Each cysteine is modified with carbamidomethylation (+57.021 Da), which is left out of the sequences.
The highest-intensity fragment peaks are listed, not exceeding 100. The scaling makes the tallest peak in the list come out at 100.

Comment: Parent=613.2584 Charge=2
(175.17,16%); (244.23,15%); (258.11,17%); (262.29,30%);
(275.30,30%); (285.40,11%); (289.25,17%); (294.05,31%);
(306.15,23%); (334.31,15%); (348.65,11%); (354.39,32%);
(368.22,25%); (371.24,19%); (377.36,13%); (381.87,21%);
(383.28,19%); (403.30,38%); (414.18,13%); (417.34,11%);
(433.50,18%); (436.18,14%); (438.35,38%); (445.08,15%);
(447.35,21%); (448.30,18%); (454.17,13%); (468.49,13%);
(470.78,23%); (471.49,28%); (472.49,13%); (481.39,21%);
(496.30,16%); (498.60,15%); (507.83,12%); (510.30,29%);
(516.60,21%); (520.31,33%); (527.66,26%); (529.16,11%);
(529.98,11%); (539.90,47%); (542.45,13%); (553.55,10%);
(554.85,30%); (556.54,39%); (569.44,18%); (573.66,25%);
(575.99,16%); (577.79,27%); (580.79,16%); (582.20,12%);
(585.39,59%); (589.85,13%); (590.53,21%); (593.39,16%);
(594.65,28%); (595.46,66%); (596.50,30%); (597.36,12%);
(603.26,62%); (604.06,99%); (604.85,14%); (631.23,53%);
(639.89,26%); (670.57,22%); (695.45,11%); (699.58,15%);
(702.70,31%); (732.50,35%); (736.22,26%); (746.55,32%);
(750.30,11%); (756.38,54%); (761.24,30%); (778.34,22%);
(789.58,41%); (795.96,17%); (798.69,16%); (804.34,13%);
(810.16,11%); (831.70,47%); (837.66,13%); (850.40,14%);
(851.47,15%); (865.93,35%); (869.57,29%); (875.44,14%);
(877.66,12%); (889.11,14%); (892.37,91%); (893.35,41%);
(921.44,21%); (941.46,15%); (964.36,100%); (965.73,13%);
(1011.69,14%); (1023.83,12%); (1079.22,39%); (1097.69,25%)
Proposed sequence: FWCHFADDK
Conf.: almost certain, 99%
Chemical formula: C57H72N14O15S | Bond coverage: 8 of 8 | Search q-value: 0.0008 | Precursor neutral mass: 1224.502 Da
Matched peaks: 964.36: b7; 604.06: parent-H2O 2+; 892.37: y7; 595.46: y5; 631.23: b4; 539.90: y8 2+; 893.35: y7 isotope; 1079.22: b8; 732.50: y6; 262.29: y2; 596.50: y5 isotope; 306.15: a2; 778.34: b5; 334.31: b2; 377.36: y3

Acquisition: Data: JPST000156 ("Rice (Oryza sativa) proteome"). Sample from Oryza sativa. Protease used: trypsin. Measurements were performed with LTQ Orbitrap as the instrument. MS2 resolution: low (0.5 m/z tolerance).